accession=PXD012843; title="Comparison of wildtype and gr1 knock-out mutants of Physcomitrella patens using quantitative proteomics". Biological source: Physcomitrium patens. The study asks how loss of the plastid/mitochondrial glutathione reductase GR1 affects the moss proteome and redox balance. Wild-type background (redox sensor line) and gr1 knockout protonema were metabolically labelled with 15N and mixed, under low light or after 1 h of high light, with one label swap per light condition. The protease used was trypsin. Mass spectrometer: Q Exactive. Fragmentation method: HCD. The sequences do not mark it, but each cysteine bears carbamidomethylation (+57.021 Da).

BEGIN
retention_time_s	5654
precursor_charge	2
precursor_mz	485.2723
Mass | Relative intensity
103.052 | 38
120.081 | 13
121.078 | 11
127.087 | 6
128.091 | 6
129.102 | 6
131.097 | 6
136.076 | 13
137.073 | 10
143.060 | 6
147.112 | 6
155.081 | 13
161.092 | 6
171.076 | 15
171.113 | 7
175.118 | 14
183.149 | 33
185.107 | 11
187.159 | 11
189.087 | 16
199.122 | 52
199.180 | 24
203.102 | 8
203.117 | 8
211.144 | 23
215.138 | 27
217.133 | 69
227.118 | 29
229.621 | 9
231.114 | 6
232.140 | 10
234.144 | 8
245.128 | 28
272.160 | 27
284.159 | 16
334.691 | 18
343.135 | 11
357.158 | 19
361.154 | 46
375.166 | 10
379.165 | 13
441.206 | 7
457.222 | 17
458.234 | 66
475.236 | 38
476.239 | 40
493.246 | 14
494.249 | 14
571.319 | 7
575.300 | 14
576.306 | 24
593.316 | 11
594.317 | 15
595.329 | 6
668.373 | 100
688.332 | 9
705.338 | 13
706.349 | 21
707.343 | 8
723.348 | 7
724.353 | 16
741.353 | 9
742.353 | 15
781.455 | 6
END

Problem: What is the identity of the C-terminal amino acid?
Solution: R = arginine.

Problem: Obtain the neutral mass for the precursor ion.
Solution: Mass (neutral) 968.530 Da, computed as (m/z − 1.00728) × 2.

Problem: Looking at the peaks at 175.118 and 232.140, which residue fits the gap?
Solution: Difference 57.022, in line with glycine (G) (residue mass 57.021).

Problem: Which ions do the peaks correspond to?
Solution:
- 175.118: y1
- 232.140: y2
- 458.234: y4
- 229.621: y4^2
- 571.319: y5
- 668.373: y6
- 334.691: y6^2
- 781.455: y7
- 189.087: b2
- 441.206: y4-NH3
- 171.076: b2-H2O
- 284.159: b3-H2O
- 161.092: a2

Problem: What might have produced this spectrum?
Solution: TSLPLPEGR (firm, 99%)

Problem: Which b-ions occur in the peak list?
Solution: b2.

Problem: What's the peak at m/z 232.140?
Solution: That's y2 at m/z 232.140, in other words the last 2 residues (GR), charge 1+.

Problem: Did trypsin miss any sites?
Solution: Count: 0.

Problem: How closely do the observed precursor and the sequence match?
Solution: The theoretical m/z is 485.2718, which gives an error of +1.0 ppm.